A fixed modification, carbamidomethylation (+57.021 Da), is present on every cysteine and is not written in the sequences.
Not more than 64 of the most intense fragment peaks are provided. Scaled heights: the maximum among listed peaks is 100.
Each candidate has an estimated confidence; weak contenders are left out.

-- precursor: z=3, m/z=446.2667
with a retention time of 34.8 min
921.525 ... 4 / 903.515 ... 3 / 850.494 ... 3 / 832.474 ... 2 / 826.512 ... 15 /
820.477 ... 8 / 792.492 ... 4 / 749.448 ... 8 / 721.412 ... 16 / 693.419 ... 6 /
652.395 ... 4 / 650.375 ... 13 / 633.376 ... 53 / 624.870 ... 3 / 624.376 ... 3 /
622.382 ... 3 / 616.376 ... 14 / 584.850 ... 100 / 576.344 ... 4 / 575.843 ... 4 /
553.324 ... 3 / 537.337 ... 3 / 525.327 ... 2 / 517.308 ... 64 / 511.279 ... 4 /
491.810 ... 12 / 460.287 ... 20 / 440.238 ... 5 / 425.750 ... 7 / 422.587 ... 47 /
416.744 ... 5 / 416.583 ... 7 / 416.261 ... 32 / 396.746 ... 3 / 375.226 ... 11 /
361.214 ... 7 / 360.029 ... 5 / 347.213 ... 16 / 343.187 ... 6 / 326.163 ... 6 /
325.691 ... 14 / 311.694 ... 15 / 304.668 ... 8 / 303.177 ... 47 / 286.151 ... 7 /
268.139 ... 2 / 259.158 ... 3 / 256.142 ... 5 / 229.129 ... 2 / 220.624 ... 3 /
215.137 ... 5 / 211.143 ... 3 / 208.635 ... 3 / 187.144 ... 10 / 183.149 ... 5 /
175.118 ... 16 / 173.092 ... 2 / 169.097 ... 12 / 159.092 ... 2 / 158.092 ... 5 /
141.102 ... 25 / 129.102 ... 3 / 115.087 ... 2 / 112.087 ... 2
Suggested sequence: APWRPIVTLGAR (very strong, 99%)
Chemical formula: C62H101N19O14
Calculated monoisotopic mass: 1335.7775 Da
Precursor error: +0.5 ppm
Intensity explained: 81%
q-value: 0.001
Neutral mass: 1335.778 Da
Peak labels: {"112.087": "Imm-R-NH3", "141.102": "a2", "158.092": "y1-NH3", "159.092": "Imm-W", "169.097": "b2", "175.118": "y1", "183.149": "int PI-CO", "187.144": "int TL-CO", "208.635": "y4²⁺", "211.143": "int PI", "215.137": "int TL", "229.129": "y2-NH3", "256.142": "b4²⁺", "259.158": "y5²⁺", "286.151": "y3-NH3", "303.177": "y3", "304.668": "b5²⁺", "343.187": "int WR", "361.214": "b6²⁺", "416.261": "y4", "422.587": "y11³⁺", "440.238": "int PWR", "491.810": "y9²⁺", "511.279": "b4", "517.308": "y5", "553.324": "int WRPI", "575.843": "y10-H2O²⁺", "576.344": "y10-H2O²⁺ isotope", "584.850": "y10²⁺", "616.376": "y6", "624.376": "y11-H2O²⁺", "633.376": "y11²⁺", "650.375": "int PWRPI", "693.419": "a6", "721.412": "b6", "749.448": "int PWRPIV", "792.492": "a7", "820.477": "b7", "826.512": "y8", "903.515": "b8-H2O", "921.525": "b8"}

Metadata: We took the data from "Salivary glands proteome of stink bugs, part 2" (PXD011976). Sampled organism(s): Nezara viridula. Recorded for this sample: material: salivary glands; sex and stage: mature female; extract: soluble protein extract, trypsin digest. Enzyme used for proteolysis: trypsin. Acquisition instrument: Q Exactive Plus.